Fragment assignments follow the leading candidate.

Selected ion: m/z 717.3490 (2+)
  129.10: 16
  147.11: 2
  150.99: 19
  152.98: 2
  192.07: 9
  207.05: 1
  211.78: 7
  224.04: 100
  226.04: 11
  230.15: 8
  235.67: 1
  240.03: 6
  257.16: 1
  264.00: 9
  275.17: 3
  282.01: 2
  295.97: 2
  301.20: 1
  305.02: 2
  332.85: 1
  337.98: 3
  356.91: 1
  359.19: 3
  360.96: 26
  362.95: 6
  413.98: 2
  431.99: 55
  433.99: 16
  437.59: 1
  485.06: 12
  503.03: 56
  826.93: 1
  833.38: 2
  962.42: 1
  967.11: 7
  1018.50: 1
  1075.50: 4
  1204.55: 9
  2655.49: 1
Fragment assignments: y1 = 147.11, y2 = 275.17, y6 = 833.38, y7 = 962.42, y8 = 1075.50, y9 = 1204.55, b2 = 230.15, b3 = 359.19, y1-H2O = 129.10, y2-H2O = 257.16
Top hit: TKEIENEWEQK
Certainty: good, 90%
Formula: C62H96N16O23
Explained intensity: 12%
Bonds covered: 6 of 10
Source protein: Pyruvate dehydrogenase E1 component subunit alpha (pdhA, P21881)
Precursor neutral mass: 1432.683 Da

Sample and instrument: Organism: Bacillus subtilis subsp. subtilis str. 168. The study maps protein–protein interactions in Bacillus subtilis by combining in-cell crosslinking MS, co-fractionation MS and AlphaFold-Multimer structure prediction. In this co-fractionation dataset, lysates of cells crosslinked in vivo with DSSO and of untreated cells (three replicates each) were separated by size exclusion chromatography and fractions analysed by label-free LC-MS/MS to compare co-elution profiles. Enzyme: trypsin. Tandem mass spectra were obtained on Q Exactive.